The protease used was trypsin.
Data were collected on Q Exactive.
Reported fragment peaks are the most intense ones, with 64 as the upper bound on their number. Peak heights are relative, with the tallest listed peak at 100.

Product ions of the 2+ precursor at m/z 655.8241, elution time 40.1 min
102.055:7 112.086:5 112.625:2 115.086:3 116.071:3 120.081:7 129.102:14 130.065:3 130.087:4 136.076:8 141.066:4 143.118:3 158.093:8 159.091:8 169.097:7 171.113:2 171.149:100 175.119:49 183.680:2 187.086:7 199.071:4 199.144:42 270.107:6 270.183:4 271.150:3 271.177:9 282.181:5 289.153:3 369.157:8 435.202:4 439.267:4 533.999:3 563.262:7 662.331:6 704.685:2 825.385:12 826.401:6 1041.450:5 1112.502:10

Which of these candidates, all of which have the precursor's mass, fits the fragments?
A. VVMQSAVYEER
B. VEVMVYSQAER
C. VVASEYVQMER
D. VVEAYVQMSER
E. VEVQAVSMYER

C. b and y ion matches: 3 for A, 1 for B, 9 for C, 3 for D and 1 for E.

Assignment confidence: 0.99
Annotation: 171.149 a2 | 175.119 y1 | 199.144 b2 | 825.385 y6 | 1112.502 y9 | 136.076 imm. Y | 158.093 y1-NH3 | 563.262 y4 | 102.055 imm. E | 662.331 y5 | 1041.450 y8 | 112.086 imm. R-NH3 | 270.183 b3 | 435.202 y3 | 143.118 internal-VA-CO | 171.113 internal-VA